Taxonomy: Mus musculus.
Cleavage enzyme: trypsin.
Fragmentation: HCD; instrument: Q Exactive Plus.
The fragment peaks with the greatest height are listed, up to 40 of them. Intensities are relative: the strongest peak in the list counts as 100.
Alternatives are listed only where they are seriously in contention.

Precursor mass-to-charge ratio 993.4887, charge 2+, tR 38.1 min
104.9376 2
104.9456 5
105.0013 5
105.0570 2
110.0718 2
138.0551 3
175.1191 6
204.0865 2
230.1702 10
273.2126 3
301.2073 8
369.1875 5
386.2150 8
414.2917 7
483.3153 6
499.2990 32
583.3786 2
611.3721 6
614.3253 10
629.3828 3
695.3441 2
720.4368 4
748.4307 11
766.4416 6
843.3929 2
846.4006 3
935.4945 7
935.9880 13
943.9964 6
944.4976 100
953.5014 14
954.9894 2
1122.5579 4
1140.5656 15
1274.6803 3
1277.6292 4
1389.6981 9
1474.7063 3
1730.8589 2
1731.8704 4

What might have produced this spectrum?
{"(tmt)-ALS(ph)QHPTVNDDLPNR": 0.99}

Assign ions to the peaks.
precursor-H3PO4^2+	944.4976
y4	499.2990
y10	1140.5656
b5-H3PO4	748.4307
tag ion	230.1702
y5	614.3253
b11-H3PO4	1389.6981
b1	301.2073
y3	386.2150
b2	414.2917
y1	175.1191
b3-H3PO4	483.3153
b4-H3PO4	611.3721
y3-NH3	369.1875
y10-H2O	1122.5579
y11	1277.6292
y13-H3PO4	1474.7063
b5	846.4006
b10-H3PO4	1274.6803
a1	273.2126
H immonium	110.0718
y7	843.3929

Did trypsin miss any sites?
Missed cleavages: none.

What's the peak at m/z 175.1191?
m/z: 175.1191 | Ion: y1 | Description: the last residue (R), charge 1+

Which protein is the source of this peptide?
Flavin-containing monooxygenase 5 (Fmo5, P97872), residues 278 to 292.

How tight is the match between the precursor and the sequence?
The computed m/z is 993.4858; the error is therefore +2.9 ppm.